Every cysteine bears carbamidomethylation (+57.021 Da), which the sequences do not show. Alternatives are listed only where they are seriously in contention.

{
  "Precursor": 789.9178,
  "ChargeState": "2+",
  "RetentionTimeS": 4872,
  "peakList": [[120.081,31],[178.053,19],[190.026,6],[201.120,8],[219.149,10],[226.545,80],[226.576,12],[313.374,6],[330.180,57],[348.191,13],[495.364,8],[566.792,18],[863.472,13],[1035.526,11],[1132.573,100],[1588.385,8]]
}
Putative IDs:
  VTFVPGDFNTLVNR: strong, 90%
Precursor error: +0.5 ppm
Matched intensity: 63%
Bonds covered: 5 of 13
Observed mass: 1577.821 Da
Specificity: one end was not made by the enzyme
Peak annotations: 1132.573 is y10, 330.180 is b3-18, 120.081 is F immonium, 566.792 is y10^2+, 863.472 is y7, 348.191 is b3, 1035.526 is y9, 201.120 is b2

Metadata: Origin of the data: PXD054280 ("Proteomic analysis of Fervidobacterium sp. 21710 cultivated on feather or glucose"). Sample details: organism: Fervidobacterium sp; strain: DSM 21710; genome: CP126500. The peptides come from proteins digested with trypsin. Source instrument: Orbitrap Exploris 480.